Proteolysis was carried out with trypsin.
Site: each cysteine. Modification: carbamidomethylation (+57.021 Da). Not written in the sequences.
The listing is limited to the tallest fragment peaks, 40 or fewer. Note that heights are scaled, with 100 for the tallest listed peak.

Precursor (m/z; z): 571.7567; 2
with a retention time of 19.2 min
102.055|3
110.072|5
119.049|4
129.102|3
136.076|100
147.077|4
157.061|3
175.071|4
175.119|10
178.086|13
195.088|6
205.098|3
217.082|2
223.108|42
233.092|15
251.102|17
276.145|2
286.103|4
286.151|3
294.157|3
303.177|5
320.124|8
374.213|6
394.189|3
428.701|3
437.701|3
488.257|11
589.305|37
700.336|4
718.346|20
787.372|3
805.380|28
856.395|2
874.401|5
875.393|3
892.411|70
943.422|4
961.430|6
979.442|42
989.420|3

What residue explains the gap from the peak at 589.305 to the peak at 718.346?
It works out to 129.041, which fits glutamate (E) (residue mass 129.043).

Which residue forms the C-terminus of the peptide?
That is arginine (R).

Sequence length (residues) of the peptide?
Residues: 10.

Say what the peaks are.
  136.076 imm(Y)
  892.411 y8
  223.108 a2
  979.442 y9
  589.305 y5
  805.380 y7
  718.346 y6
  251.102 b2
  233.092 b2-18
  488.257 y4
  175.119 y1
  320.124 b3-18
  374.213 y3
  961.430 y9-18
  874.401 y8-18
  303.177 y2
  700.336 y6-18
  147.077 internal-SS-28
  175.071 internal-SS
  157.061 internal-SS-18
  394.189 y7-18^2
  437.701 y8-18^2
  102.055 imm(E)
  286.151 y2-17
  787.372 y7-18
  217.082 internal-SE

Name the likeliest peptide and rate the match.
YSSSETNAQR
Match probability: 99%

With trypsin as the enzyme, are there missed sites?
Missed cleavages: none.

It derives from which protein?
Carnitine O-palmitoyltransferase 1, muscle isoform (Cpt1b, Q924X2), residues 740 to 749.

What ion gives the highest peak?
The peak at m/z 136.076 is assigned to imm(Y), which represents the immonium ion of tyrosine.

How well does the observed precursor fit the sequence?
Theoretical m/z = 571.7573, thus error = -1.0 ppm.